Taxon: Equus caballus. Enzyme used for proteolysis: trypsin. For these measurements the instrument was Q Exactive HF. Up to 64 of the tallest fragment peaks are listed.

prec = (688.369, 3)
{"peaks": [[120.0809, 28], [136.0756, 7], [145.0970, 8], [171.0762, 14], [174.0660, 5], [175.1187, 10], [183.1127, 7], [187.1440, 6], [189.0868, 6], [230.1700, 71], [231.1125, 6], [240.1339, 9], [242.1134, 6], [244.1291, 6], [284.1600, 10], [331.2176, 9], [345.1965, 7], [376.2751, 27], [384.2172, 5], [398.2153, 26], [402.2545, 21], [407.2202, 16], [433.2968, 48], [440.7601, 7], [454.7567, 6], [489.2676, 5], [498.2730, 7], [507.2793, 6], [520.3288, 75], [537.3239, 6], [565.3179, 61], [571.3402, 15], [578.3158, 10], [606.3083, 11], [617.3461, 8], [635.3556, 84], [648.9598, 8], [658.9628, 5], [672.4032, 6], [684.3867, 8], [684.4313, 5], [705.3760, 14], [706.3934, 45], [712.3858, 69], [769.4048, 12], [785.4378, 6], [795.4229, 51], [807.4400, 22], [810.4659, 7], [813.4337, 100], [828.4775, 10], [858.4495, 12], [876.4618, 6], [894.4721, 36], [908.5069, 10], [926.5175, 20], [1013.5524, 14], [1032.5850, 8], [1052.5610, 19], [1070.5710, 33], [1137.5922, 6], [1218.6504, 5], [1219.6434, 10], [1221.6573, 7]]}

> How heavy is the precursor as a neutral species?
2062.085 Da [(m/z − 1.00728) × 3].

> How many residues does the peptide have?
Residue count: 16.

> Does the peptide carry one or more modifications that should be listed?
Yes, it is modified: a TMT 6/10/11-plex tag on the N-terminus and a TMT 6/10/11-plex tag on K16.

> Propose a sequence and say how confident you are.
* (tmt)-TAYFTISGVSTADSGK(tmt) [0.99]

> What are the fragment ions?
120.0809 [F immonium], 136.0756 [Y immonium], 171.0762 [int ST-H2O], 189.0868 [int ST], 230.1700 [intact tag], 244.1291 [int SGV], 331.2176 [b1], 376.2751 [y1], 402.2545 [b2], 433.2968 [y2], 520.3288 [y3], 537.3239 [a3], 565.3179 [b3], 617.3461 [y4-H2O], 635.3556 [y4], 684.3867 [a4], 706.3934 [y5], 712.3858 [b4], 785.4378 [a5], 795.4229 [b5-H2O], 807.4400 [y6], 813.4337 [b5], 876.4618 [y7-H2O], 894.4721 [y7], 908.5069 [b6-H2O], 926.5175 [b6], 1013.5524 [b7], 1052.5610 [b8-H2O], 1070.5710 [b8], 1137.5922 [y10]

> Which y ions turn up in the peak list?
y1, y2, y3, y4, y5, y6, y7 and y10.

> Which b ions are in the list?
b1, b2, b3, b4, b5, b6, b7 and b8.

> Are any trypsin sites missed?
It has none.

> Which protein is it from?
Myomesin-1 (MYOM1, A0A9L0SLX0), residues 1637 to 1652.